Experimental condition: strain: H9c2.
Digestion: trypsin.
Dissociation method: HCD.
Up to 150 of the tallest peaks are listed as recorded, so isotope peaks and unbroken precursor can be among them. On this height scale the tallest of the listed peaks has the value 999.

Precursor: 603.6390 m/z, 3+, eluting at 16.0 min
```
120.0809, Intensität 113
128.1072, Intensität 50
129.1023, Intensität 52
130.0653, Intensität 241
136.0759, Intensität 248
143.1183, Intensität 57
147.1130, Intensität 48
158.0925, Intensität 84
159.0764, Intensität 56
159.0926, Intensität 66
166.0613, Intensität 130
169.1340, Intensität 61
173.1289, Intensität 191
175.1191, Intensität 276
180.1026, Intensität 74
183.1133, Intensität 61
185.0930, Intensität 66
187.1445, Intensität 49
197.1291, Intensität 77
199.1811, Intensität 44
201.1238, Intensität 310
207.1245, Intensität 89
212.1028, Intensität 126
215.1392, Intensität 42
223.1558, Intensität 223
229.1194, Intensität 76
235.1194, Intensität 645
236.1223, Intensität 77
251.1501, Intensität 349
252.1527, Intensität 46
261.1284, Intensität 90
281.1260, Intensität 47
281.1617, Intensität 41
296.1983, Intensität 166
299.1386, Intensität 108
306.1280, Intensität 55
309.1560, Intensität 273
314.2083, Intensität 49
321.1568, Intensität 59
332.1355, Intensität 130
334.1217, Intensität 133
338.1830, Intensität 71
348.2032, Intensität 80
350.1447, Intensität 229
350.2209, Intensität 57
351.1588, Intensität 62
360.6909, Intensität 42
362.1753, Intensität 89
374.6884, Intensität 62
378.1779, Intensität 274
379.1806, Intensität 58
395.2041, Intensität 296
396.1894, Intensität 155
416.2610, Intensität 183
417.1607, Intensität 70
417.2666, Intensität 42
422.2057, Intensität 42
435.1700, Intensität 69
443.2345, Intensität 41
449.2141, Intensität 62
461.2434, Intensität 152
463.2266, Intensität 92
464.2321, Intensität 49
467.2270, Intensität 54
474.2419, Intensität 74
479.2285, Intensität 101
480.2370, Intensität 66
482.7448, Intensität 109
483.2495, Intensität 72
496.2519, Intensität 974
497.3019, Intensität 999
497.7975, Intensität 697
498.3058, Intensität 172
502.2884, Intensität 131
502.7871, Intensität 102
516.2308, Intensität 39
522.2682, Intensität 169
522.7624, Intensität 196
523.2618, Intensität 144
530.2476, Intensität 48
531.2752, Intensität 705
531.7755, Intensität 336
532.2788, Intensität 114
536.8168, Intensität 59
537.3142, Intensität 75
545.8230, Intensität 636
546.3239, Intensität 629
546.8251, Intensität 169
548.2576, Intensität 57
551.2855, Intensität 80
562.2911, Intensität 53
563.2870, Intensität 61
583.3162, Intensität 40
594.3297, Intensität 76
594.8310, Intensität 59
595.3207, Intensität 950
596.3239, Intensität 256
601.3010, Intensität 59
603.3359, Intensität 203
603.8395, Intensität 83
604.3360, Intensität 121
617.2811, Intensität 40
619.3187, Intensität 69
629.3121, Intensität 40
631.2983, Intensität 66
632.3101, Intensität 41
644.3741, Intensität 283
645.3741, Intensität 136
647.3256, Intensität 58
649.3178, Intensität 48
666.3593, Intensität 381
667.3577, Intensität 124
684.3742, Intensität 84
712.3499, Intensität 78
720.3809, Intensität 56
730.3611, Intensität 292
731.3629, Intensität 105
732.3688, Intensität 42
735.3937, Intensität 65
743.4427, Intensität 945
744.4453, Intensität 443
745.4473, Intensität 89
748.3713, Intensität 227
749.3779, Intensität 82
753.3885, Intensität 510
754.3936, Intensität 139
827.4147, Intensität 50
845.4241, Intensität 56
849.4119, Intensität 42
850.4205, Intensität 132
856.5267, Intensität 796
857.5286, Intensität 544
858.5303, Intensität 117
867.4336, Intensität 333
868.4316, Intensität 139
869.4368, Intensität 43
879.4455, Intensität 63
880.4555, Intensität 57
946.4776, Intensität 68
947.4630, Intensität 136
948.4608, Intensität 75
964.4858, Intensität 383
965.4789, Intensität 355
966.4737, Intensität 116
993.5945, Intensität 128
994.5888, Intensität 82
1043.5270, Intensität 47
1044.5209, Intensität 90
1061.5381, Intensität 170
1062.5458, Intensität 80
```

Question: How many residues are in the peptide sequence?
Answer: The peptide is 16 residues long.

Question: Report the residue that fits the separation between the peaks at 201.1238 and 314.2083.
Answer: Measured gap 113.0845 versus residue mass 113.0841: a match to leucine or isoleucine (L/I).

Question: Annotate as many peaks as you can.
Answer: imm(Y) 136.08; y1-NH3 158.09; int SA 159.08; imm(W) 159.09; a2 173.13; y1 175.12; b2-H2O 183.11; int TI-CO 187.14; int TI-H2O 197.13; b2 201.12; int PN 212.10; int TI 215.14; int IM[Oxidation] 261.13; b3-H2O 296.20; int M[Oxidation]W-CO 306.13; int PPN 309.16; b3 314.21; y2-NH3 321.16; int M[Oxidation]W 334.12; y2 338.18; int TIM[Oxidation] 362.18; y3-NH3 378.18; y3-NH3 M+1 379.18; y3 395.20; int PPNS 396.19; int M[Oxidation]WT-H2O 417.16; int M[Oxidation]WT 435.17; b4-H2O 443.23; b4 461.24; int PPNSA 467.23; y4-NH3 479.23; y9++ 482.74; y9++ M+1 483.25; y4 496.25; y10-H2O++ 522.27; y10-NH3++ 522.76; y10-NH3++ M+1 523.26; y10++ 531.28; y10++ M+1 531.78; y10++ M+2 532.28; int TIM[Oxidation]W 548.26; y5 595.32; y5 M+1 596.32; b5-H2O 629.31; b5 647.33; y6 666.36; y6 M+1 667.36; b6-CH4SO 684.37; a6 720.38; b6-H2O 730.36; b6-H2O M+1 731.36; b6-H2O M+2 732.37; b6 748.37; b6 M+1 749.38; y7 753.39; y7 M+1 754.39; b7-H2O 827.41; b7 845.42; y8 867.43; y8 M+1 868.43; y8 M+2 869.44; y9-H2O 946.48; y9-NH3 947.46; y9-NH3 M+1 948.46; y9 964.49; y10-H2O 1043.53; y10-NH3 1044.52; y10 1061.54; y10 M+1 1062.55

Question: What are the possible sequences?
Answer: VTIM[Oxidation]WTPPNSAVTGYR, probability 99%

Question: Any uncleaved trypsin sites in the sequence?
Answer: Zero.

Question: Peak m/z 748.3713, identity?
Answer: Identity of m/z 748.3713: b6 - the first 6 residues (VTIMWT), charge 1+.

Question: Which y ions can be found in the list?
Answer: y1, y2, y3, y4, y5, y6, y7, y8, y9 and y10.

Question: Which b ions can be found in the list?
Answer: b2, b3, b4, b5, b6 and b7.